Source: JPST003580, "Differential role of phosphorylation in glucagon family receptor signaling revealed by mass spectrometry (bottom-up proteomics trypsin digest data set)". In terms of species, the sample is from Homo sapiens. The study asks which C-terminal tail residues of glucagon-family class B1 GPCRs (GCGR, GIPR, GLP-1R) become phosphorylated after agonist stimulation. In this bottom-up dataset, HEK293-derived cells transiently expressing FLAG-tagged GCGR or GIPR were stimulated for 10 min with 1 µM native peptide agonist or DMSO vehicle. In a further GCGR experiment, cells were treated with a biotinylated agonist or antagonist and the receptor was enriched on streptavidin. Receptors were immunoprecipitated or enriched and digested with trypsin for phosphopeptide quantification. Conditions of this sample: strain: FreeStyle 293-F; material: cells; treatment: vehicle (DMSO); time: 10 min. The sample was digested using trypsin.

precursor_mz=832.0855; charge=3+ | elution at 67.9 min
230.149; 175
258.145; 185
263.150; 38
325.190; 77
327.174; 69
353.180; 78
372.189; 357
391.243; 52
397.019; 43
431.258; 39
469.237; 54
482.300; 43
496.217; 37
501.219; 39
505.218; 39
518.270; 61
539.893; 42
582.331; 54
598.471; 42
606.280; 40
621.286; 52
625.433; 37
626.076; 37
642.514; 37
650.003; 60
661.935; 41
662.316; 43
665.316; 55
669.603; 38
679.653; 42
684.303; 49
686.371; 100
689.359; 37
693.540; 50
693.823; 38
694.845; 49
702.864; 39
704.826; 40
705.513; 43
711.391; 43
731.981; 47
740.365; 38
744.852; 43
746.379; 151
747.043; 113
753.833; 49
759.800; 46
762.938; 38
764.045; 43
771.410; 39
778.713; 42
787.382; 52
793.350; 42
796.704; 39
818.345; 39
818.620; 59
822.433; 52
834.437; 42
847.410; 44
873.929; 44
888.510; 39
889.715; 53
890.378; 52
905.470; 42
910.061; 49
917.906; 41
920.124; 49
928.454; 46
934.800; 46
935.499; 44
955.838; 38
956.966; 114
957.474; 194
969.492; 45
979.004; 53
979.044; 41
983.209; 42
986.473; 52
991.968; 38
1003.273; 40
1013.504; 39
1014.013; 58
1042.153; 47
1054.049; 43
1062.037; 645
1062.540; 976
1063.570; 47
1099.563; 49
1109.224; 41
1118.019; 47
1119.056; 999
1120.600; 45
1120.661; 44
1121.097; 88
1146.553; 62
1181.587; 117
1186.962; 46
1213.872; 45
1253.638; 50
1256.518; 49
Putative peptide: [+57.0215]-SINPLGGFVHYGEVTNDFVMLK
Confidence: 40%
Identified fragments:
* 230.149 = a2+
* 258.145 = b2+
* 372.189 = b3+
* 391.243 = y3+
* 469.237 = b4+
* 582.331 = b5+
* 928.454 = y16++
* 956.966 = y17++
* 957.474 = y17++ M+1
* 1013.504 = y18++
* 1014.013 = y18++ M+1
* 1062.037 = y19++
* 1062.540 = b10-NH3+
* 1118.019 = b20++
* 1119.056 = y20++